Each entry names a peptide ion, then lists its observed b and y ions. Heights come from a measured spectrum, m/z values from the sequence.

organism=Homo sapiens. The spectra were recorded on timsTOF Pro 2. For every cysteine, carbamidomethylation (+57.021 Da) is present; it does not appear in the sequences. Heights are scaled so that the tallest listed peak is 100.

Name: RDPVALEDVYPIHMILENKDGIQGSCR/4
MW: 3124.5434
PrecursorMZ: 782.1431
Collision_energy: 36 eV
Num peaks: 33
304.134 10 y5 2+
389.187 48 y7 2+
448.727 17 b8 2+
468.257 67 b4
479.203 19 y4
498.261 32 b9 2+
510.748 62 y9 2+
539.294 57 b5
607.262 57 y5
632.291 100 y11 2+
652.378 23 b6
720.346 24 y6
777.367 59 y7
781.420 23 b7
810.895 21 y14 2+
818.911 33 b14 2+
879.425 43 y15 2+
892.394 9 y8
896.447 70 b8
935.967 44 y16 2+
984.493 37 y17 2+
995.516 33 b9
996.517 22 b17 2+
1020.489 44 y9
1066.025 9 y18 2+
1117.586 9 b19 2+
1134.532 8 y10
1158.579 40 b10
1260.152 43 b22 2+
1263.575 30 y11
1329.654 35 y23 2+
1368.716 28 b12
1376.659 9 y12

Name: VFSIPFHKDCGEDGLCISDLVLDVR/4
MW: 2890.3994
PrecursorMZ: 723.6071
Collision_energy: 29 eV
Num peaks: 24
247.144 32 b2
274.187 45 y2
301.187 9 y5 2+
334.176 25 b3
357.729 47 y6 2+
389.214 43 y3
447.260 56 b4
502.298 100 y4
595.316 34 y10 2+
601.367 74 y5
616.300 42 b10 2+
714.451 25 y6
795.356 20 b14 2+
829.478 24 y7
851.898 32 b15 2+
916.510 41 y8
931.914 13 b16 2+
968.443 54 y17 2+
988.456 36 b17 2+
1029.594 9 y9
1071.562 20 b9
1089.485 49 b19 2+
1146.027 30 b20 2+
1195.561 34 b21 2+

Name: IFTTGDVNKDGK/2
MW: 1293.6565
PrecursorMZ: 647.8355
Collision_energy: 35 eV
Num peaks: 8
319.161 84 y3
362.207 100 b3
561.299 46 y5
832.416 75 y8
933.464 84 y9
1034.511 36 y10
1091.537 18 b10
1181.580 34 y11

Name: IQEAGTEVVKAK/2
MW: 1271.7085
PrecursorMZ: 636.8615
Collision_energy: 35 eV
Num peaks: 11
242.150 26 b2
346.245 89 y3
371.193 30 b3
445.313 70 y4
499.251 30 b5
544.382 26 y5
673.424 100 y6
831.493 14 y8
902.531 78 y9
1031.573 58 y10
1159.632 35 y11

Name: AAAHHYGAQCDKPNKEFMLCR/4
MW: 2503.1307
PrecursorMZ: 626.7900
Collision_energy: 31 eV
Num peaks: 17
335.150 100 y2
448.234 63 y3
454.212 31 b9 2+
488.236 47 b5
492.244 65 y7 2+
579.274 53 y4
597.792 14 y9 2+
661.839 27 y10 2+
708.321 27 b7
726.343 65 y5
779.358 35 b8
855.385 56 y6
927.426 48 y15 2+
983.480 12 y7
1008.958 12 y16 2+
1182.474 31 b11
1194.576 15 y9

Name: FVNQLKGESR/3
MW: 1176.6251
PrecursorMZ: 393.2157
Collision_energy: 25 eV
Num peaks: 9
288.659 19 y5 2+
391.194 8 y3
409.230 35 y7 2+
448.215 100 y4
466.251 31 y8 2+
515.786 17 y9 2+
576.310 32 y5
689.394 14 y6
817.453 14 y7

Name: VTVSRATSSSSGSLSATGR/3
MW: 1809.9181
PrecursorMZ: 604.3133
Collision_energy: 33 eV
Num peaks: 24
333.188 11 y3
404.225 32 y4
491.257 100 y5
505.249 6 y11 2+
532.273 26 b11 2+
543.325 5 b5
604.341 6 y6
691.373 11 y7
712.858 23 y15 2+
715.410 12 b7
748.395 23 y8
756.374 26 y16 2+
802.442 13 b8
805.908 12 y17 2+
835.427 47 y9
856.432 31 y18 2+
889.474 6 b9
922.459 13 y10
976.506 28 b10
1009.491 5 y11
1096.523 17 y12
1197.571 17 y13
1207.591 12 b13
1268.608 13 y14

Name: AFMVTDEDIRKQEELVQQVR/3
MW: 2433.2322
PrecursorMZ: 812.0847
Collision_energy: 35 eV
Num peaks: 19
219.113 26 b2
350.153 81 b3
449.222 38 b4
530.305 40 y4
550.269 15 b5
629.373 18 y5
706.902 76 y11 2+
742.457 75 y6
763.444 41 y12 2+
782.377 19 b13 2+
794.339 15 b7
871.500 37 y7
885.479 38 y14 2+
942.992 15 y15 2+
993.516 79 y16 2+
1000.542 32 y8
1043.050 96 y17 2+
1108.571 100 y18 2+
1306.646 15 b11

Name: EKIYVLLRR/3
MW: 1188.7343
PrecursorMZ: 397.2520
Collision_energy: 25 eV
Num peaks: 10
279.198 77 y4 2+
328.732 33 y5 2+
371.229 19 b3
410.264 62 y6 2+
444.304 20 y3
466.806 100 y7 2+
530.853 63 y8 2+
557.388 11 y4
656.457 50 y5
819.520 11 y6

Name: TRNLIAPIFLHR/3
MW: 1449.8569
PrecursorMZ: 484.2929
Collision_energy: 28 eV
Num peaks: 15
258.156 56 b2
372.199 77 b3
391.737 38 y6 2+
425.262 31 y3
440.274 15 b8 2+
485.283 77 b4
570.350 58 b10 2+
572.330 100 y4
598.367 51 b5
669.404 58 b6
685.414 65 y5
766.457 14 b7
782.467 52 y6
853.504 27 y7
879.541 12 b8

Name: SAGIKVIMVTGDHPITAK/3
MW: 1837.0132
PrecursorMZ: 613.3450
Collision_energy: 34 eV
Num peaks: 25
216.098 8 b3
218.150 49 y2
319.198 59 y3
329.182 21 b4
419.725 39 y8 2+
432.282 10 y4
470.248 57 y9 2+
519.783 61 y10 2+
529.334 100 y5
556.345 62 b6
585.303 18 y11 2+
655.350 29 b13 2+
666.393 44 y6
669.429 29 b7
691.379 36 y13 2+
755.427 73 y14 2+
781.420 60 y7
800.470 17 b8
838.442 43 y8
899.538 18 b9
939.489 37 y9
1038.558 29 y10
1169.598 24 y11
1172.634 17 b12
1381.751 8 y13

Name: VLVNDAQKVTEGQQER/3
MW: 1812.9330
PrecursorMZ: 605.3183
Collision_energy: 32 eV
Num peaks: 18
304.162 72 y2
312.228 30 b3
424.199 45 y7 2+
432.220 27 y3
537.781 61 y9 2+
560.279 13 y4
601.810 36 y10 2+
617.300 100 y5
637.328 66 y11 2+
694.842 41 y12 2+
746.343 14 y6
751.863 72 y13 2+
801.398 72 y14 2+
847.390 49 y7
857.940 24 y15 2+
946.459 65 y8
1074.554 11 y9
1202.612 47 y10

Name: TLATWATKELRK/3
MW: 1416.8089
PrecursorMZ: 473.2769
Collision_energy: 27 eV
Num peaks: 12
286.176 18 b3
303.214 15 y2
416.298 33 y3
423.264 100 y7 2+
516.303 91 y8 2+
545.341 36 y4
566.827 58 y9 2+
602.346 37 y10 2+
658.888 33 y11 2+
673.436 91 y5
774.483 72 y6
845.520 54 y7